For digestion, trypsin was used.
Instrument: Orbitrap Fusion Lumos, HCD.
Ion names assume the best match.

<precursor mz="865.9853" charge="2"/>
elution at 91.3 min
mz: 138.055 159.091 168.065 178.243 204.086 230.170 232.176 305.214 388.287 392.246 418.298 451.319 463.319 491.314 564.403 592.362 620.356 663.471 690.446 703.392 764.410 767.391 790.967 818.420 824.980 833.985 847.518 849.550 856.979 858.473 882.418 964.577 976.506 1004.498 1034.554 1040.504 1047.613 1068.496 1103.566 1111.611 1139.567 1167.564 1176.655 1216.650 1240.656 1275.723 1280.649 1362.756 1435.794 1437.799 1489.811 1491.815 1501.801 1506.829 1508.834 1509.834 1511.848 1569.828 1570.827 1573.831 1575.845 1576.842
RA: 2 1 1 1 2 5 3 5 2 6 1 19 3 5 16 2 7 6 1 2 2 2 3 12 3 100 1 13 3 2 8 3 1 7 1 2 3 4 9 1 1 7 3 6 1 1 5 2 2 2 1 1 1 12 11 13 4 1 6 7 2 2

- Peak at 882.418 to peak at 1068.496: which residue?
  The residue mass of tryptophan (W) is 186.079, which matches the gap of 186.078.

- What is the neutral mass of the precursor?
  1729.956 Da, obtained as 2 × (m/z − 1.00728).

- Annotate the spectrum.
    159.091 immonium W
  305.214 cleaved tag
  392.246 b1
  451.319 y1
  463.319 a2
  491.314 b2
  564.403 y2
  592.362 a3
  620.356 b3
  663.471 y3
  703.392 b4-CH4SO
  767.391 b4
  818.420 b5-CH4SO
  833.985 prec-CH4SO^2
  849.550 y4
  856.979 prec-H2O^2
  882.418 b5
  964.577 y5
  1004.498 b6-CH4SO
  1040.504 a6
  1047.613 y6-CH4SO
  1068.496 b6
  1103.566 b7-CH4SO
  1111.611 y6
  1139.567 a7
  1167.564 b7
  1176.655 y7-CH4SO
  1216.650 b8-CH4SO
  1240.656 y7
  1275.723 y8-CH4SO
  1280.649 b8

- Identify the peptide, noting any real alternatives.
  (tmtpro)-SVEM(ox)DWVLK(tmtpro) (prob. 99%)

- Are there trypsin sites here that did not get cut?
  Zero.

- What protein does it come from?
  Heterogeneous nuclear ribonucleoprotein H2 (HNRNPH2, P55795), residues 90 to 98.

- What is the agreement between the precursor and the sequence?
  m/z (calc) = 865.9858; error = -0.5 ppm.